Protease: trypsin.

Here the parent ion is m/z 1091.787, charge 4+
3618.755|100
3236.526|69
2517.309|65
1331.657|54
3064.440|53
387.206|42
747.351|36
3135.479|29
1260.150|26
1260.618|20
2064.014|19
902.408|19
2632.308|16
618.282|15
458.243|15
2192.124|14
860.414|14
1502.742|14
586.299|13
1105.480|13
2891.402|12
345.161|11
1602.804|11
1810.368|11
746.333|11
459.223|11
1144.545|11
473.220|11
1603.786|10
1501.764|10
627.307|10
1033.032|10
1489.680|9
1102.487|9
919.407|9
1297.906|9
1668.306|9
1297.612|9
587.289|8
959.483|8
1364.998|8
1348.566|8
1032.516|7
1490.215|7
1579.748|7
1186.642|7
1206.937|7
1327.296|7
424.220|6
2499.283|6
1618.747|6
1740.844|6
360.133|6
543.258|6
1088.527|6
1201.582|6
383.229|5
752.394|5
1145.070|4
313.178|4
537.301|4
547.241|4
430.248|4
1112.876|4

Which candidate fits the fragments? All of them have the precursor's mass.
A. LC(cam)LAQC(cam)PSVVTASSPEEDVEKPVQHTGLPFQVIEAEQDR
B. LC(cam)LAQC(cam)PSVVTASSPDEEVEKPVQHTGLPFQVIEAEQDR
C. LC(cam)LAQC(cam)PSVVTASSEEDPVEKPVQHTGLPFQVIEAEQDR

Selected: C, LC(cam)LAQC(cam)PSVVTASSEEDPVEKPVQHTGLPFQVIEAEQDR. Compare the matched b and y ions: 20 for A, 20 for B and 22 for C.

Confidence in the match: 0.99
What each peak is:
360.133 internal AQC(cam)
383.229 internal PSVV
387.206 b3
430.248 a4
458.243 b4
547.241 y4
586.299 b5
618.282 y5
746.333 b6
860.414 y7
959.483 y8
1032.516 y18(2+)
1206.937 y33(3+)
1331.657 y11
1501.764 y13
1602.804 y14
1668.306 y30(2+)
2064.014 y18
2192.124 y19
2499.283 y22-H2O
2517.309 y22
2632.308 y23
3064.440 y27
3135.479 y28
3236.526 y29
3618.755 y33